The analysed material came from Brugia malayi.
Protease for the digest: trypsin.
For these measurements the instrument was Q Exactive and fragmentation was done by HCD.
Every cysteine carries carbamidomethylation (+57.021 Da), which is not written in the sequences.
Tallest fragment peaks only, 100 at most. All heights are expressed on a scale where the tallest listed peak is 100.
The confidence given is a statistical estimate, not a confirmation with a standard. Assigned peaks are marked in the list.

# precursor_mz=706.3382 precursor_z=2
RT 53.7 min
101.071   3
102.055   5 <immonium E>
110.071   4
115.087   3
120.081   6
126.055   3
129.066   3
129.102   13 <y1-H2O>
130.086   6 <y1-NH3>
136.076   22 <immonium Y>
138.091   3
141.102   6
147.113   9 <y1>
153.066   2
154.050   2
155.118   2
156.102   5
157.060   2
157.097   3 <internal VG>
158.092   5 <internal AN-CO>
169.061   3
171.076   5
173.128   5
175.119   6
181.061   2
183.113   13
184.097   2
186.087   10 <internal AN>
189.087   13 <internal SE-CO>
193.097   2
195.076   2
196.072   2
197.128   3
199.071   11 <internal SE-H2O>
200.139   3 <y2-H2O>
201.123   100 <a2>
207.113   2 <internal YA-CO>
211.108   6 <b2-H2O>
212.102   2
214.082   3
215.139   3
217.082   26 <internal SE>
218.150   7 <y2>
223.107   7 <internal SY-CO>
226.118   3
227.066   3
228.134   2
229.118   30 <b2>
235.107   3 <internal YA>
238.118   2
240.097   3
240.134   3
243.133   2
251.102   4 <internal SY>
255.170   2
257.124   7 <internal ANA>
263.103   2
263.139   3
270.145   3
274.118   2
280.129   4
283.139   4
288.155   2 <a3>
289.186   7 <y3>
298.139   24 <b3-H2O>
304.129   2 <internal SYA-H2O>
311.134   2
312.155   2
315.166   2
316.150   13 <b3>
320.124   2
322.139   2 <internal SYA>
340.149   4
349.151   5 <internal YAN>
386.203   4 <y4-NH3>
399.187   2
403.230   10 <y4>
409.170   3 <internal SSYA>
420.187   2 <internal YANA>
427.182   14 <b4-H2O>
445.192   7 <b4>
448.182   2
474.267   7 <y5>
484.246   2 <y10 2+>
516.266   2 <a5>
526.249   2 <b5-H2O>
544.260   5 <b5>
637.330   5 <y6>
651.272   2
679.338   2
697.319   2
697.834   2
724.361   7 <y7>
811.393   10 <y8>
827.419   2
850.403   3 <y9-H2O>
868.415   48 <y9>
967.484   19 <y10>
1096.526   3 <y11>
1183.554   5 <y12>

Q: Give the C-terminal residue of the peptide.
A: Lysine [K].

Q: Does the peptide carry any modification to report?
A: The answer is no.

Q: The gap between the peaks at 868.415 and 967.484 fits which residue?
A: Spacing 99.069 -> valine (V), residue mass 99.068.

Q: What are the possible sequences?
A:
1. DLSEVGSSYANAAK: very high, 99%

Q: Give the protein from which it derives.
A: Kinesin-like protein (Bma-unc-116, A0A0H5S9P3), residues 585 to 598.